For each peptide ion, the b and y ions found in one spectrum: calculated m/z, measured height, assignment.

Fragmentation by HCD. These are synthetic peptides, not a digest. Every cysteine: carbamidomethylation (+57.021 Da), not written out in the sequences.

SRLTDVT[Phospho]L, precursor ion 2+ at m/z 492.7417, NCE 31
132.102   150 "y1"
244.140   40 "b2"
287.153   30 "b5++"
357.224   30 "b3"
458.272   80 "b4"
573.299   1000 "b5"
672.367   470 "b6"

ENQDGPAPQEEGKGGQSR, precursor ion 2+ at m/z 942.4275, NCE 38
175.119   70 "y1"
244.093   100 "b2"
262.151   50 "y2"
372.151   20 "b3"
390.210   20 "y3"
447.231   70 "y4"
504.252   290 "y5"
538.260   30 "y10++"
544.200   30 "b5"
586.786   460 "y11++"
622.305   30 "y12++"
632.347   70 "y6"
670.831   60 "y13++"
689.369   360 "y7"
699.342   190 "y14++"
712.290   30 "b7"
756.856   30 "y15++"
818.411   230 "y8"
947.454   230 "y9"
1075.513   80 "y10"
1172.565   1000 "y11"
1243.603   100 "y12"
1340.655   150 "y13"
1397.677   150 "y14"
1512.704   40 "y15"

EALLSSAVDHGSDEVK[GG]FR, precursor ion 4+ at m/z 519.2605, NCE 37
175.119   400 "y1"
201.087   530 "b2"
282.666   50 "y3++"
314.171   190 "b3"
322.187   630 "y2"
332.200   50 "y4++"
564.325   1000 "y3"
594.791   580 "y9++"
652.305   320 "y10++"
663.394   320 "y4"
701.839   270 "y11++"
737.358   450 "y12++"
780.874   460 "y13++"
792.436   250 "y5"
824.390   570 "y14++"
880.932   70 "y15++"
907.463   170 "y6"
937.474   70 "y16++"
994.495   360 "y7"
1051.517   940 "y8"
1188.576   220 "y9"
1303.603   130 "y10"